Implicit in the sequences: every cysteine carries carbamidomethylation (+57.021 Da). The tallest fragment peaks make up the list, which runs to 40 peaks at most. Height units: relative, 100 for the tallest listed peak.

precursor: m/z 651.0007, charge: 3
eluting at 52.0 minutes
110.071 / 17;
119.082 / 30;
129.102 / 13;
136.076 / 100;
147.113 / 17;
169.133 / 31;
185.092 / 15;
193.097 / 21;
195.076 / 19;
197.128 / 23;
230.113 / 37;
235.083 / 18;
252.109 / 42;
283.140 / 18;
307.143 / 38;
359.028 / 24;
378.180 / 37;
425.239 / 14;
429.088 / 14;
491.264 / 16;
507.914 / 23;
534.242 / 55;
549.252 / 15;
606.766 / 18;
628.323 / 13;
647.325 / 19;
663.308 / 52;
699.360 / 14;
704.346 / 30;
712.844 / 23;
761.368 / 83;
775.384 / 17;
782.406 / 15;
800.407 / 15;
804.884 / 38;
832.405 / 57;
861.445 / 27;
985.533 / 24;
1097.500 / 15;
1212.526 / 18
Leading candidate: TQSAEAQHLGPLDVSAQAK 0.60; or none of these 0.40
Observed mass: 1949.980 Da
Assignments: 110.071 immonium H, 129.102 y(1)-H2O, 147.113 y(1), 230.113 b(2), 782.406 y(15) 2+, 861.445 y(17) 2+, 985.533 y(10)

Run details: Species: Phaffia rhodozyma. Proteins were proteolysed with trypsin. Spectra were acquired by HCD fragmentation; the instrument was Q Exactive HF-X.